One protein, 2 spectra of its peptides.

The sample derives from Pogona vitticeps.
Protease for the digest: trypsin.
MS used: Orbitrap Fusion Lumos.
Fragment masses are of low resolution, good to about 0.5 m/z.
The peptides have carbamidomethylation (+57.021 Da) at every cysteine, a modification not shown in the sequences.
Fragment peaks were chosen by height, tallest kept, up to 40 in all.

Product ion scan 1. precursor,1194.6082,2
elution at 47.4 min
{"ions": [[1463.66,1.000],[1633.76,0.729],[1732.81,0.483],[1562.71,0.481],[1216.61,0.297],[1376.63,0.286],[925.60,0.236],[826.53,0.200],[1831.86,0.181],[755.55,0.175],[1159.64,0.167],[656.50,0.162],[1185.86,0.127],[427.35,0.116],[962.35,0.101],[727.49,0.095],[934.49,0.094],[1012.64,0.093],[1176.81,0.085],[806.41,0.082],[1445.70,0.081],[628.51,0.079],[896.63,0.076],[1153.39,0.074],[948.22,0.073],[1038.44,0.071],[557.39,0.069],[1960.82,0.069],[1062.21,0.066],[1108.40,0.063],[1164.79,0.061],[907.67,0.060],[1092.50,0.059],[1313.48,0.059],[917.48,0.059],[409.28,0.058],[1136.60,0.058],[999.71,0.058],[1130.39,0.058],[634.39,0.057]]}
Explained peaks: y6 806.41, y7 +Q 934.49, y9 +PQ 1159.64, y10 +G 1216.61, y11 +C 1376.63, y12 +S 1463.66, y13 +V 1562.71, y14 +A 1633.76, y15 +V 1732.81, y16 +V 1831.86, y17 +E 1960.82, b5 557.39, b6 +V 656.50, b7 +V 755.55, b8 +A 826.53, b9 +V 925.60, b10 +S 1012.64, y7-NH3 917.48, y12-H2O 1445.70, b9-H2O 907.67, a7 727.49, p-H2O(2+) 1185.86
Proposed peptide: KLVSEVVAVSCGPQQCQETIR
Match probability: 99%

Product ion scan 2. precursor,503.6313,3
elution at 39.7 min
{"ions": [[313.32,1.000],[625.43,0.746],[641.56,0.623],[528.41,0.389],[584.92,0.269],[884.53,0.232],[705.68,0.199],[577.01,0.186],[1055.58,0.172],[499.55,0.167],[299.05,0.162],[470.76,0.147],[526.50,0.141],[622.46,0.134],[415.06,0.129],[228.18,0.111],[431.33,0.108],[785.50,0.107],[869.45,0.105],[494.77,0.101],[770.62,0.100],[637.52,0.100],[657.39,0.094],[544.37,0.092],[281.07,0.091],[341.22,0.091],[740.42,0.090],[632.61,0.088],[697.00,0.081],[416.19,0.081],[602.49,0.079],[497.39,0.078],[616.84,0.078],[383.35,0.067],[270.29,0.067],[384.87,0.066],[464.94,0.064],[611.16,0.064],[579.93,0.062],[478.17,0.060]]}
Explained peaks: y3 +QRK 431.33, y5 +PP 625.43, y6 +D 740.42, y7 +E 869.45, y9 +SV 1055.58, y10(2+) +L 584.92, y11(2+) +I 641.56, y12(2+) +K 705.68, y12(3+) 470.76, b2 +VK 228.18, b3 +I 341.22, b8 884.53, y11-H2O(2+) 632.61, b6-H2O 622.46, a3 313.32, y4 or y9(2+) 528.41
Proposed peptide: VKILSVEDPPQRK
Match probability: 99%

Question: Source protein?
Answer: Electron transfer flavoprotein subunit beta (ETFB, A0ABM5ET46).

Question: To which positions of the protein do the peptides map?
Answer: KLVSEVVAVSCGPQQCQETIR (58-78), VKILSVEDPPQRK (224-236).

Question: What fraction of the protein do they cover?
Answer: Coverage: 34 of 257 residues, 13%.